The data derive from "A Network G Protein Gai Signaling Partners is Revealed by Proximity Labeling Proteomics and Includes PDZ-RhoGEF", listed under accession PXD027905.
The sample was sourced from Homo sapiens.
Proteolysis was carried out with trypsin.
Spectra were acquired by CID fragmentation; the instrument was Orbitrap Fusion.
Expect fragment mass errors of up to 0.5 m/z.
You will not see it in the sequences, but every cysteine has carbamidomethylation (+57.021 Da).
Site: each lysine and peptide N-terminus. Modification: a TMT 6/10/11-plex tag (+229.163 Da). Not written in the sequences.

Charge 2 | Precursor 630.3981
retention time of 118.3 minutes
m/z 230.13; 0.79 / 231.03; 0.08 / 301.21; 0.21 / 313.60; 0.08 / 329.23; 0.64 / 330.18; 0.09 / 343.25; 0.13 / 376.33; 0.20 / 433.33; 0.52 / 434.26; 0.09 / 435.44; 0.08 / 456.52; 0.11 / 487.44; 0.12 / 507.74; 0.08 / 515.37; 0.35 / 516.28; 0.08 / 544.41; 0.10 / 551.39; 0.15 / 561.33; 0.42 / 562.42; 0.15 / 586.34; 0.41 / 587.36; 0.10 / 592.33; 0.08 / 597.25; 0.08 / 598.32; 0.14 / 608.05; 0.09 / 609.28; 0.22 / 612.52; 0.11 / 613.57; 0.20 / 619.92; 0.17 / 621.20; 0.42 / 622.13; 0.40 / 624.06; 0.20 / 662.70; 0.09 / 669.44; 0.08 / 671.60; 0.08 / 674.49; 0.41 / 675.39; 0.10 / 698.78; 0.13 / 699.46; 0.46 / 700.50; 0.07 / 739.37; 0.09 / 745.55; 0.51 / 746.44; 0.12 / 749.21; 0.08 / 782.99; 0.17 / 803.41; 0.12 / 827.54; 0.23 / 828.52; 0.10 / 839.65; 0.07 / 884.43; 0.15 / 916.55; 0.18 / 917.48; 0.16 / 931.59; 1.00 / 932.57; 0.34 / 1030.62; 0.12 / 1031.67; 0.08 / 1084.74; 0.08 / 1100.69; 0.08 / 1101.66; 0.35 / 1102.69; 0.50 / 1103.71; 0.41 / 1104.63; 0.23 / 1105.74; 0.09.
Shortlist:
1. VWALQGK, 99%
Theoretical neutral mass: 1258.7803 Da | Bonds covered: 6 of 6 | Organism: Homo sapiens | Observed mass: 1258.782 Da
Assignments:
* 301.21 = a1
* 329.23 = b1
* 376.33 = y1
* 433.33 = y2
* 434.26 = y2+i
* 487.44 = a2
* 515.37 = b2
* 516.28 = b2+i
* 544.41 = y3-NH3
* 561.33 = y3
* 562.42 = y3+i
* 586.34 = b3
* 587.36 = b3+i
* 621.20 = precursor-H2O²⁺
* 671.60 = a4
* 674.49 = y4
* 675.39 = y4+i
* 699.46 = b4
* 700.50 = b4+i
* 745.55 = y5
* 746.44 = y5+i
* 827.54 = b5
* 828.52 = b5+i
* 884.43 = b6
* 931.59 = y6
* 932.57 = y6+i